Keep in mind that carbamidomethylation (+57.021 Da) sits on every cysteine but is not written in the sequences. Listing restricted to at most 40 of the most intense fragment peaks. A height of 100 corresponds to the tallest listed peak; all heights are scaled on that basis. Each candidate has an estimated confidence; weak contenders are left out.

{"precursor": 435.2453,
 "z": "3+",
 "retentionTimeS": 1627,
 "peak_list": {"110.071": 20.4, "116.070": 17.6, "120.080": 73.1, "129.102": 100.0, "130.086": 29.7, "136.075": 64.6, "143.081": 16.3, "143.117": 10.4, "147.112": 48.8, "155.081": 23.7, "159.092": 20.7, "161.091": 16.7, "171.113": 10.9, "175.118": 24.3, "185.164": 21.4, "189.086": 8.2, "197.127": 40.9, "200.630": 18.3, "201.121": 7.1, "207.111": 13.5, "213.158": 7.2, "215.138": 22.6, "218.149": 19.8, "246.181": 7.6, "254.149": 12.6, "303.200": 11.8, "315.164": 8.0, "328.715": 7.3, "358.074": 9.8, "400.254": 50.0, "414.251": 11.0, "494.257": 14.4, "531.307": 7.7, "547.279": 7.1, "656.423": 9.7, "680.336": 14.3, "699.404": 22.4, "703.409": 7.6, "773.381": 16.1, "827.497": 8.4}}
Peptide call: ELAYKGEIPGVK [99%]
Elemental formula: C60H98N14O18 | Error: -3.3 ppm | Matched intensity: 51% | Backbone bonds with an ion: 7 of 11 | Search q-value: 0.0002 | Precursor neutral mass: 1302.714 Da | Order not shown by the fragments: E1-L2, A3-Y4, G6-I8
Peak assignments: y1-H2O = 129.102; imm Y = 136.075; y4 = 400.254; y1 = 147.112; y1-NH3 = 130.086; a2 = 215.138; y7 = 699.404; y4++ = 200.630; b7-H2O = 773.381; int. PGV = 254.149; y3 = 303.200; y8++ = 414.251; y8 = 827.497; int. KGE = 315.164; y10++ = 531.307; y2 = 246.181

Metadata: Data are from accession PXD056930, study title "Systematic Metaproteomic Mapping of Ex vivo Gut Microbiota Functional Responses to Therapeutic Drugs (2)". Experimental condition: organism: human gut metagenome; material: feces (ex vivo cultured gut microbiota). Proteolysis: trypsin. Fragment spectra were generated by HCD and measured on Orbitrap Exploris 480.